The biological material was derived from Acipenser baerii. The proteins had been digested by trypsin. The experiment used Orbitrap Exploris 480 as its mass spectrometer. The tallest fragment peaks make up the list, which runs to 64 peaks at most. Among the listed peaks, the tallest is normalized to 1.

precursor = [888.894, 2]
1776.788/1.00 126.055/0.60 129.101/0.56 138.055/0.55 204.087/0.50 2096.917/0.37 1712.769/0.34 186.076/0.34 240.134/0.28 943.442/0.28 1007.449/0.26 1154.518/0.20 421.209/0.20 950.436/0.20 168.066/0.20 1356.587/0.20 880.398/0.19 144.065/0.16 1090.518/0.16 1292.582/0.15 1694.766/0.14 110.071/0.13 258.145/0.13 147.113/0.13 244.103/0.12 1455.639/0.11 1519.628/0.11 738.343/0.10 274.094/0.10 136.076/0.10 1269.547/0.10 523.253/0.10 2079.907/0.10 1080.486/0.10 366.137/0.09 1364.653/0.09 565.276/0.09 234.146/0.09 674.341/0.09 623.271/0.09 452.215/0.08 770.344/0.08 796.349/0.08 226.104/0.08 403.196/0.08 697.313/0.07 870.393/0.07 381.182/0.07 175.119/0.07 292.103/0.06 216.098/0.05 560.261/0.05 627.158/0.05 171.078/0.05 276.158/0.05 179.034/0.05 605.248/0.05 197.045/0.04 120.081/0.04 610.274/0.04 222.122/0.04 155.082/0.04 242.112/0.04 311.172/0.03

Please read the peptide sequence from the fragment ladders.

The precursor appears at m/z 888.894 with charge 2+; its neutral mass is 1775.773 Da.

From the C-terminus, the y series, with water plus one proton (19.018) as its origin:
y1 147.113: +128.095 = K
y2 234.146: +87.033 = S
y3 381.182: +147.036 = M(+15.99)
y4 452.215: +71.033 = A
y5 523.253: +71.038 = A
y7 738.343: +215.090 = a gap that could be N + T, or Q + S
y9 950.436: +212.093 = a gap that could be D + P
y10 1007.449: +57.013 = G
y11 1154.518: +147.069 = F
y12 1269.547: +115.029 = D
y13 1356.587: +87.040 = S
How far from the last y ion to MH+? 420.19 = an unread stretch

b series, N-terminal end first, starting from the mass of a proton (1.007):
b2 258.145: +257.138 = a gap that could be E + K, or R + T
b3 421.209: +163.064 = Y
b5 623.271: +202.062 = a gap that could be A + M, or D + S
b6 770.344: +147.073 = F

That gives <257.138>YSDFG<212.093><215.090>AAM(+15.99)SK; these steps do not settle the rest.

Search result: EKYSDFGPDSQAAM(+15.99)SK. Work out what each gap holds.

257.138 Da is EK, whose residues add up to 257.138.
212.093 Da is PD, whose residues add up to 212.080.
215.090 Da is SQ, whose residues add up to 215.091.
Calculated mass 1775.767 Da; observed 1775.773 Da.

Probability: 99%
Ions assigned: 120.081 is imm. F; 136.076 is imm. Y; 147.113 is y1; 234.146 is y2; 240.134 is b2-H2O; 258.145 is b2; 381.182 is y3; 403.196 is b3-H2O; 421.209 is b3; 452.215 is y4; 523.253 is y5; 605.248 is b5-H2O; 623.271 is b5; 738.343 is y7; 770.344 is b6; 950.436 is y9; 1007.449 is y10; 1090.518 is y11-CH4SO; 1154.518 is y11; 1269.547 is y12; 1292.582 is y13-CH4SO; 1356.587 is y13; 1455.639 is y14-CH4SO; 1519.628 is y14; 1776.788 is p